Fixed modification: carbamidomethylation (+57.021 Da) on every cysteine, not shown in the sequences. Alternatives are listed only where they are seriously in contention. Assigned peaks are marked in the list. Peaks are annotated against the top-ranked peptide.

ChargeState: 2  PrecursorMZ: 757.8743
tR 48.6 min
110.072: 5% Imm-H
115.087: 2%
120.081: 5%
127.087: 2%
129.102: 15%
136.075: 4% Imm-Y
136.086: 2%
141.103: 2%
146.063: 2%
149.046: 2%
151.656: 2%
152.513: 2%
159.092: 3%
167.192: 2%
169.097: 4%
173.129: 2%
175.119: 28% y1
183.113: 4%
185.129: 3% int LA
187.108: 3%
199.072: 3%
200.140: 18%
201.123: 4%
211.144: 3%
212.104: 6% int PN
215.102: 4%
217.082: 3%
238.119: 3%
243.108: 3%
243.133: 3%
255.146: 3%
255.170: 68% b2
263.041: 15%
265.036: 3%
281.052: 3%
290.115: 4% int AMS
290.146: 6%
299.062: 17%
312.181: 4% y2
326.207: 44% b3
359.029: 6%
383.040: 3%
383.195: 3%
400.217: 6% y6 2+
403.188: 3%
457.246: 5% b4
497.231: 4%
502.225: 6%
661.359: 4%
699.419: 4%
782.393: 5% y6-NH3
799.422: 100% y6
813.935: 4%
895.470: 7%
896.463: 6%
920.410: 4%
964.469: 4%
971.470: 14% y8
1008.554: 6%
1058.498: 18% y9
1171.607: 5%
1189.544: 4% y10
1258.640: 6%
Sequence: (ac)-VLAMSGDPNYLHR (0.99)
Modified residues: acetylation on the N-terminus
Monoisotopic mass: 1513.7347 Da
Intensity explained: 59%
Bond coverage: 7 of 12
Neutral mass: 1513.734 Da

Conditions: Species: Homo sapiens. Protein digestion was performed with trypsin. MS/MS fragmentation: HCD.